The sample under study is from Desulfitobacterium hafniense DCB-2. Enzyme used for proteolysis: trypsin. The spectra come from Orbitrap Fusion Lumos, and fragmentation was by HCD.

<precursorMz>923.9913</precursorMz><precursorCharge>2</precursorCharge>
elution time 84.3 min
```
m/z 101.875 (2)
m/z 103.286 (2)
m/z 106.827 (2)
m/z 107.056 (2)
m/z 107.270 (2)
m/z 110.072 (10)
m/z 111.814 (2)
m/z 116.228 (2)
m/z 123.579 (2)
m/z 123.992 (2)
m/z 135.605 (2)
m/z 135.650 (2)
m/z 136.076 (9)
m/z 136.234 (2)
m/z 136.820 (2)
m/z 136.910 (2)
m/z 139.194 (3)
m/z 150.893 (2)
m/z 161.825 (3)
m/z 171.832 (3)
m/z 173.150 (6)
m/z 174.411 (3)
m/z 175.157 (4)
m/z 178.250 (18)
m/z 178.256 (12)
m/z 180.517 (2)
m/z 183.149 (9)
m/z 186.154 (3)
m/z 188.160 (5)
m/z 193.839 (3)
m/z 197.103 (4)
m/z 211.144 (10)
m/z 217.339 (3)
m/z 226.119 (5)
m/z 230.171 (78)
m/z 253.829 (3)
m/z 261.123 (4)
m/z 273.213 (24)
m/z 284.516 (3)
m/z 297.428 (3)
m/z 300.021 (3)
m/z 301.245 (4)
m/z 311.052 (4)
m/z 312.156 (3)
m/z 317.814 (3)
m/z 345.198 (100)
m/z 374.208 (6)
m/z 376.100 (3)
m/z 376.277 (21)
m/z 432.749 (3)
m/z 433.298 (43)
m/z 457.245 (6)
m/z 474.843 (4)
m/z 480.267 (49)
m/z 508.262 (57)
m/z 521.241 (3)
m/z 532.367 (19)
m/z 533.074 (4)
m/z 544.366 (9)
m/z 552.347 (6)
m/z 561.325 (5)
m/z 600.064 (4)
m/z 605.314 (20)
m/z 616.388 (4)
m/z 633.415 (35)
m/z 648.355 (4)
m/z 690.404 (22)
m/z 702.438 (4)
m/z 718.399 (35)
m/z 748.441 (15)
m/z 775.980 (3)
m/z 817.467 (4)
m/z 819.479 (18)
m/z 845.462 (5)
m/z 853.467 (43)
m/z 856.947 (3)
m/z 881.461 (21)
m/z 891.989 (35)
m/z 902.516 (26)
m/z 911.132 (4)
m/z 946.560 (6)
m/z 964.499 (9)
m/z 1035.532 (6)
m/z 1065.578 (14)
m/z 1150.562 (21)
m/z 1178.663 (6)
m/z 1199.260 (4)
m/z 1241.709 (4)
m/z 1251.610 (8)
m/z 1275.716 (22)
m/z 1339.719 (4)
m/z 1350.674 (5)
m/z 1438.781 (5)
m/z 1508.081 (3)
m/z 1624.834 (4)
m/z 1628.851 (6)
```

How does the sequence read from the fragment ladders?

A neutral mass of 1845.968 Da follows from the precursor at m/z 923.9913 with charge 2+.

y ladder, starting at 19.018 for water plus a proton, read from the C-terminus:
y1 376.277: +357.259 = K(+229.16)
y2 433.298: +57.021 = G
y3 532.367: +99.069 = V
y4 633.415: +101.048 = T
y5 748.441: +115.026 = D
y6 819.479: +71.038 = A
y(n) 1339.719: +520.240 = a stretch that the mass alone does not identify
What remains between the final y ion and the whole peptide (MH+)? 507.26 = possibly D + Y, or F + M, or M + M(+15.99), after taking off the terminal +229.16 (order not shown)

b series (read from the N-terminus; start 1.007, a proton):
b1 345.198: +344.191 = D with the terminal +229.16
b2 508.262: +163.064 = Y
b3 605.314: +97.052 = P
b4 718.399: +113.085 = L/I
b5 881.461: +163.062 = Y

Between the cleavages of b 881.461 and y 819.479, by the precursor mass: 147.04 = M(+15.99)

The sequence assigned to this spectrum is [+229.1629]-DYPLYM[+15.9949]ADTVGK[+229.1629], and its computed mass is 1845.959 Da. The mass differences alone cannot distinguish L from I.

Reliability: near certain
Ion assignments: 136.076 imm. Y, 183.149 int. PL-28, 211.144 int. PL, 230.171 tag ion, 261.123 int. YP, 345.198 b1, 374.208 int. YPL, 376.277 y1, 433.298 y2, 480.267 a2, 508.262 b2, 521.241 int. PLYM[+15.9949], 532.367 y3, 605.314 b3, 616.388 y4-17, 633.415 y4, 690.404 a4, 718.399 b4, 748.441 y5, 819.479 y6, 853.467 a5, 881.461 b5, 891.989 precursor-64^2+, 902.516 y7-64, 964.499 b6-64, 1035.532 b7-64, 1065.578 y8-64, 1150.562 b8-64, 1178.663 y9-64, 1251.610 b9-64, 1275.716 y10-64, 1339.719 y10, 1350.674 b10-64, 1438.781 y11-64